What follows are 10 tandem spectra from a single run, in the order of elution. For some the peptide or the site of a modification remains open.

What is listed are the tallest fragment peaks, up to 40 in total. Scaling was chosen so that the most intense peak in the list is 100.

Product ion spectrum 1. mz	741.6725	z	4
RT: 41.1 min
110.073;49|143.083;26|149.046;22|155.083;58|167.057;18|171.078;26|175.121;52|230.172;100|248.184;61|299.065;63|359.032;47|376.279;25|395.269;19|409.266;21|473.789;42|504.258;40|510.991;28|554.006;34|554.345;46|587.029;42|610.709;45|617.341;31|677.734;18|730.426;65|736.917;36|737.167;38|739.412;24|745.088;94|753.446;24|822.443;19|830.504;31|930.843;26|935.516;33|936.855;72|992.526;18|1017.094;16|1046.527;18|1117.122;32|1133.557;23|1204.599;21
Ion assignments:
  175.121 y1
  504.258 y4
  617.341 y5
  730.426 y6
  1046.527 y9
  1133.557 y10
  1204.599 y11
  409.266 b3^2+
  473.789 b4^2+
  510.991 b7^3+
  830.504 b8^2+
  554.006 b8^3+
  587.029 b9^3+
  610.709 b10^3+
  677.734 b12^3+
  1117.122 b14^2+
  745.088 b14^3+
  736.917 precursor-H2O^4+
  737.167 precursor-NH3^4+
  230.172 intact tag
  554.345 b8^3+ 13C
Assignment: [TMT6plex]-K[TMT6plex]TEELNK[TMT6plex]EVASNSDLIQSNR at M+1
ID confidence: near certain
Monoisotopic mass: 2961.6340 Da; Residues the ladder does not order: K1-E3, L5-K7, S13-D14, Q17-N19

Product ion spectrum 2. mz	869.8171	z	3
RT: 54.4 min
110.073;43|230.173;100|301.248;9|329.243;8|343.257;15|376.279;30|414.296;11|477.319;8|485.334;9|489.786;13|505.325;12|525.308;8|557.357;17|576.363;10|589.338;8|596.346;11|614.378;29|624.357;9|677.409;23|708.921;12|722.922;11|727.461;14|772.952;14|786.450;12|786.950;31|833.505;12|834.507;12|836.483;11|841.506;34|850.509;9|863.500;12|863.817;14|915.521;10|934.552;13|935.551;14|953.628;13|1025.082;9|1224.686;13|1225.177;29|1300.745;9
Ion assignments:
  376.279 y1
  953.628 y4
  477.319 y4^2+
  1300.745 y7
  343.257 b1
  414.296 b2
  485.334 b3
  614.378 b4
  727.461 b5
  841.506 b6
  489.786 b7^2+
  525.308 b8^2+
  589.338 b9^2+
  863.817 precursor-NH3^3+
  110.073 H immonium
  230.173 intact tag
Assignment: [TMT6plex]-LAAELNHAQESMEGYK[TMT6plex]K[TMT6plex] at M+1
ID confidence: very likely
Close rivals: [TMT6plex]-LAAELNHAQ[Deamidated]ESMEGYK[TMT6plex]K[TMT6plex] - long shot
The extra dalton could be deamidation or an isotope peak.
Monoisotopic mass: 2605.4143 Da; Residues the ladder does not order: S11-E13, G14-K16

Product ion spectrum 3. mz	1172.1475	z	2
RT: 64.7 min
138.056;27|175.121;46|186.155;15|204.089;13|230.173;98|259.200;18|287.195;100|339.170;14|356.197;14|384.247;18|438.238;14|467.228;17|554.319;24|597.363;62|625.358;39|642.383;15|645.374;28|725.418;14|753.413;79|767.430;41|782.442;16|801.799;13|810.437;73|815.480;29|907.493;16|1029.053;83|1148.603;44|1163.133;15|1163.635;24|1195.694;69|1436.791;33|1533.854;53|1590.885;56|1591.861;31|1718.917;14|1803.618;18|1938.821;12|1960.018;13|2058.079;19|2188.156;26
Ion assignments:
  175.121 y1
  645.374 y7
  815.480 y9
  1195.694 y13
  1436.791 y16
  1533.854 y17
  767.430 y17^2+
  1590.885 y18
  1718.917 y19
  1029.053 y23^2+
  287.195 b1
  384.247 b2
  554.319 b4
  625.358 b5
  753.413 b6
  810.437 b7
  907.493 b8
  1148.603 b11
  259.200 a1
  597.363 a5
  725.418 a6
  782.442 a7
  1163.133 precursor-H2O^2+
  1163.635 precursor-NH3^2+
  339.170 int(PP[Oxidation]GA)
  438.238 int(P[Oxidation]GPLG)
  467.228 int(PP[Oxidation]GAQ)
  230.173 intact tag
Assignment: [TMT6plex]-GPP[Oxidation]GAQGPPGSP[Oxidation]GPLGIAGLTGAR
ID confidence: long shot

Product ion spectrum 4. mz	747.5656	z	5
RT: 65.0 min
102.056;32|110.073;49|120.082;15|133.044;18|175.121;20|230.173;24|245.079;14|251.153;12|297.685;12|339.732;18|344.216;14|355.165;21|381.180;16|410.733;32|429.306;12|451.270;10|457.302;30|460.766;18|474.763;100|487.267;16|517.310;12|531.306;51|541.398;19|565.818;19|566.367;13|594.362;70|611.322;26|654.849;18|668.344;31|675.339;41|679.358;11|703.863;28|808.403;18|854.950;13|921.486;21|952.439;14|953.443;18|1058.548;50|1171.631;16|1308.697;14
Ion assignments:
  175.121 y1
  451.270 y3
  679.358 y5
  808.403 y6
  921.486 y7
  1058.548 y8
  1171.631 y9
  1308.697 y10
  654.849 y10^2+
  854.950 y14^2+
  344.216 b1
  457.302 b2
  594.362 b3
  297.685 b3^2+
  410.733 b5^2+
  474.763 b6^2+
  531.306 b7^2+
  611.322 b8^2+
  668.344 b9^2+
  703.863 b10^2+
  429.306 a2
  566.367 a3
  245.079 int(ED)
  251.153 int(IH)
  355.165 int(PEQ)
  102.056 E immonium
  110.073 H immonium
  133.044 C(cam) immonium
  230.173 intact tag
Assignment: [TMT6plex]-NIHPEQIC[Carbamidomethyl]NAEEDEDSALEHLHLENNYIR at M+2
ID confidence: near certain
Monoisotopic mass: 3730.7485 Da; Residues the ladder does not order: P4-E5, E11-D15, S16-E19, Y27-I28

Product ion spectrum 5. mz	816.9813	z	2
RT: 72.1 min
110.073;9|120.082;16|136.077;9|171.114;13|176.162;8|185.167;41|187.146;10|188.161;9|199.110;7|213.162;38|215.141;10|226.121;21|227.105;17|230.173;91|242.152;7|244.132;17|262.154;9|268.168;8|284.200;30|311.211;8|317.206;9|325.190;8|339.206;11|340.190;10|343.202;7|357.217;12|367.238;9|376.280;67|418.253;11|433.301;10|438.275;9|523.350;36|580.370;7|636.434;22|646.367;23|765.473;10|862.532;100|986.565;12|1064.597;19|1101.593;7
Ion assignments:
  376.280 y1
  523.350 y2
  636.434 y3
  765.473 y4
  862.532 y5
  1064.597 y7
  213.162 b2
  284.200 b3
  438.275 b5-H2O
  185.167 a2
  171.114 int(VA)
  187.146 int(TL-CO)
  199.110 int(PE-CO)
  215.141 int(TL)
  226.121 int(AAT-H2O)
  227.105 int(PE)
  242.152 int(VAA)
  244.132 int(AAT)
  340.190 int(PEL)
  343.202 int(VAAT)
  357.217 int(AATL)
  120.082 F immonium
  230.173 intact tag
Assignment: IVAATLSDPELFK[TMT6plex]
ID confidence: near certain
Monoisotopic mass: 1631.9337 Da; Residues the ladder does not order: I1-V2, A4-L6, S7-D8

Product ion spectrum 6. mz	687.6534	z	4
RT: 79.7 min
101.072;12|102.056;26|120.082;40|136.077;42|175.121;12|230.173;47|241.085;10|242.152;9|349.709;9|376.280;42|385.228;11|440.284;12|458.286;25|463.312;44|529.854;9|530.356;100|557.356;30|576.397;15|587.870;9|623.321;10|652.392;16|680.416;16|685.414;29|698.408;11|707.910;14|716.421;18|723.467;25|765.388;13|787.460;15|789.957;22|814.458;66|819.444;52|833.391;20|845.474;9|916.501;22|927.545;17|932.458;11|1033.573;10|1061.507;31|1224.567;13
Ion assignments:
  376.280 y1
  530.356 y5^2+
  587.870 y6^2+
  652.392 y7^2+
  716.421 y8^2+
  789.957 y9^2+
  458.286 b2
  557.356 b3
  685.414 b4
  814.458 b5
  927.545 b6
  707.910 y8-NH3^2+
  845.474 y10-NH3^2+
  242.152 int(LQ)
  101.072 Q immonium
  102.056 E immonium
  120.082 F immonium
  230.173 intact tag
Assignment: [TMT6plex]-EVVQEILQFQEDPQTK[TMT6plex]K[TMT6plex] at M+1
ID confidence: near certain
Monoisotopic mass: 2745.5521 Da; Residues the ladder does not order: E1-V2, L7-Q8, P13-K16

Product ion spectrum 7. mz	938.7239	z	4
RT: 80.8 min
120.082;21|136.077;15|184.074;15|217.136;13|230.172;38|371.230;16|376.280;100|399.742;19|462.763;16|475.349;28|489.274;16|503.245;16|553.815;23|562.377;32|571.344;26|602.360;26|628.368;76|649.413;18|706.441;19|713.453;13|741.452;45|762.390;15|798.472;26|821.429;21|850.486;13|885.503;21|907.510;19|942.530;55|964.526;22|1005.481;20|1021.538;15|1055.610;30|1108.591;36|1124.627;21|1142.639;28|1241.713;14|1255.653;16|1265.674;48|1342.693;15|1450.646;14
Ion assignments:
  376.280 y1
  475.349 y2
  562.377 y3
  649.413 y4
  706.441 y5
  850.486 y7
  907.510 y8
  964.526 y9
  1108.591 y11
  1255.653 y12
  1342.693 y13
  571.344 b5
  628.368 b6
  741.452 b7
  798.472 b8
  885.503 b9
  942.530 b10
  1055.610 b11
  1142.639 b12
  1241.713 b13
  1124.627 b12-H2O
  713.453 a7
  120.082 F immonium
  230.172 intact tag
Assignment: [TMT6plex]-GGGGLGLGSGLSVGGSGFSAGSSQGGMSFGSGGGSGSSVK[TMT6plex] at M+1
ID confidence: very likely
Monoisotopic mass: 3749.8321 Da; Residues the ladder does not order: G1-L5, G14-M27, G30-S31, G34-S35

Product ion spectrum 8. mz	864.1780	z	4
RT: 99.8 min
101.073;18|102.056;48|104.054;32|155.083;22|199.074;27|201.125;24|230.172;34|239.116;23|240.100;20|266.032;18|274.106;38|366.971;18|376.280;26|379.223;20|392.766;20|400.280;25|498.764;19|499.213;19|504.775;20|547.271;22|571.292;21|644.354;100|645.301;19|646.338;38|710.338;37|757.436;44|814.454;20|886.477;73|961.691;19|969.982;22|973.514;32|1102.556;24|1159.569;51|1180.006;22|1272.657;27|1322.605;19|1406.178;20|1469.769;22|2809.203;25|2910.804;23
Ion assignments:
  547.271 y5
  710.338 y6
  1322.605 y11
  400.280 b2
  644.354 b4
  757.436 b5
  886.477 b6
  973.514 b7
  1102.556 b8
  1159.569 b9
  1272.657 b10
  646.338 y6-CH4SO
  274.106 int(SEG)
  101.073 Q immonium
  102.056 E immonium
  104.054 M immonium
  230.172 intact tag
Assignment: [TMT6plex]-VAEDLESEGLMAEEVQAVQQQEVYGAM[Oxidation]PR at M+2
ID confidence: likely
Close rivals: [TMT6plex]-VAEDLESEGLMAEEVQAVQQQEVYGAMP[Oxidation]R at M+2 - long shot
The peaks do not settle the modification site.

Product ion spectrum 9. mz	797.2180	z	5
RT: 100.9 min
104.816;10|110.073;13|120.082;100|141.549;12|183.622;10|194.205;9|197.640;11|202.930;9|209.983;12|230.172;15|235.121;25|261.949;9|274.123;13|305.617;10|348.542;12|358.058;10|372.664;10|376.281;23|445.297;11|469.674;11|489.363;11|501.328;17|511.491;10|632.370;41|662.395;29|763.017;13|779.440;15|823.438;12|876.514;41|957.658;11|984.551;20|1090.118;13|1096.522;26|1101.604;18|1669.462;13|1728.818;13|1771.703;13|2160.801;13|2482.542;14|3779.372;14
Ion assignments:
  376.281 y1
  489.363 y2
  662.395 y11^2+
  876.514 y15^2+
  984.551 y17^2+
  1101.604 y19^2+
  501.328 b3
  632.370 b4
  779.440 b5
  1096.522 b8
  235.121 int(PH)
  110.073 H immonium
  120.082 F immonium
  230.172 intact tag
Assignment: [TMT6plex]-ALSMFSDDFGSFMLPHSEPLAFPARPGGQGNIK[TMT6plex] at M+2
ID confidence: very likely
Monoisotopic mass: 3979.0166 Da; Residues the ladder does not order: A1-S3, S6-D8, F9-L14, P15-H16, S17-E18, P19-F22, P23-N31

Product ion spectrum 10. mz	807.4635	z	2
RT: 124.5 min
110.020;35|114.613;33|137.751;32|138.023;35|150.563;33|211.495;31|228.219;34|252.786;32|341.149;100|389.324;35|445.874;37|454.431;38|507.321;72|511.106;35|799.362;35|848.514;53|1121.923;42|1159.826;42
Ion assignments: nothing assigned
Assignment: unidentified

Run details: Topical application of a cactus (Notocactus ottonis) cell extract, minoxidil (positive control) or vehicle was tested for hair growth in mice. Back skin was sampled at 1, 2 and 3 weeks for TMT-based proteomics. Skin proteins extracted, FASP trypsin digestion, TMT 10-plex labelling, basic pH reversed-phase stage-tip fractionation into 12 fractions, LC-MS/MS on Q Exactive. Sample conditions: organism: Mus musculus; material: skin; treatment: vehicle (propylene glycol, ethanol, water); time: 1 week; fraction: 4. Enzyme: trypsin. Tandem mass spectra were obtained on Q Exactive by means of HCD fragmentation.